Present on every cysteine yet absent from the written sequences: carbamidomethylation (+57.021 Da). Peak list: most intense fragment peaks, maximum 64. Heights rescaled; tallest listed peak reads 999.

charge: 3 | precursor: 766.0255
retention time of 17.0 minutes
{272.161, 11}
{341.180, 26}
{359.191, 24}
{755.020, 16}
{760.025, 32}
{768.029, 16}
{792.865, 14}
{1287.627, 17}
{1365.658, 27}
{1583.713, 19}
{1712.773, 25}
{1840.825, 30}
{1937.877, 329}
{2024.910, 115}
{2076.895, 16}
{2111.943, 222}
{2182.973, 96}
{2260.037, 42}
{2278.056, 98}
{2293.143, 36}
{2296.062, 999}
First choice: IASSPQESMLSRPDFSMADAR (highly likely)
Calculated mass: 2295.0624 Da | Error: -3.3 ppm | Bond coverage: 9 of 20 | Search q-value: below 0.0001
Matched peaks: b3 at 272.161, b4-H2O at 341.180, b4 at 359.191, p-H2O+++ at 760.025, b12 at 1287.627, y12 at 1365.658, y14 at 1583.713, y15 at 1712.773, y16 at 1840.825, y17 at 1937.877, y18 at 2024.910, y19 at 2111.943, y20 at 2182.973, p at 2296.062

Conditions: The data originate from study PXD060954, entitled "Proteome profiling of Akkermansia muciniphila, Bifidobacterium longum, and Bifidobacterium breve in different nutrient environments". The sample was prepared from Akkermansia muciniphila ATCC BAA-835. Experimental condition: strain: ATCC BAA-835; treatment: monoculture; medium: BHI base medium; material: cell pellet; time: 24 h. The digestion used trypsin. The experiment used timsTOF Pro as its mass spectrometer.